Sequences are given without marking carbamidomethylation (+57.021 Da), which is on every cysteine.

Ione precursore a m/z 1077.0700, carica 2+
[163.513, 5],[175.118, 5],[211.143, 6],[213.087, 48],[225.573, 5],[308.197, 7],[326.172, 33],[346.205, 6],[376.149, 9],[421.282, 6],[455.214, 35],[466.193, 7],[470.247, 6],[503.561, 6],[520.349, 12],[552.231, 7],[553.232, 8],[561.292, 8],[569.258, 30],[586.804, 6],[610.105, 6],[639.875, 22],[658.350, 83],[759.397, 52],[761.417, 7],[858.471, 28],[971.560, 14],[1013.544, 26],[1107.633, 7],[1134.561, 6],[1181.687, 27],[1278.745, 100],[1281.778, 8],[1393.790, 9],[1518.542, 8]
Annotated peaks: {"y(12)": 1278.745, "y(6)": 658.350, "y(7)": 759.397, "PD internal": 213.087, "PDLE internal": 455.214, "PDL internal": 326.172, "PDLEN internal": 569.258, "y(8)": 858.471, "y(11)": 1181.687, "y(12)^2+": 639.875, "y(9)": 971.560, "PPLLV internal": 520.349, "YPD internal": 376.149, "y(5)": 561.292, "y(14)^2+": 761.417, "PPL internal": 308.197, "y(3)": 346.205, "PL internal": 211.143, "PPLL internal": 421.282}
Top candidate: AAYPDLENPPLLVTPSQQAK via the M+1 peak
Reliability: fairly high
Mods: none | Molecular formula: C97H154N24O31 | Cleavages seen: 9 of 19 | Protein match: Arginine--tRNA ligase, cytoplasmic (RARS1, P54136) | Taxon: Homo sapiens | Observed mass: 2152.125 Da (M+1 peak)

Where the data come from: The sample material stems from Homo sapiens. The sample: material: lung tissue; clinical group: lung squamous cell carcinoma tumor; method: label-free LC-MS/MS, Q Exactive, basic reversed-phase fractionation; fraction: bRPLC fraction 10. For digestion, trypsin was used. These are HCD spectra.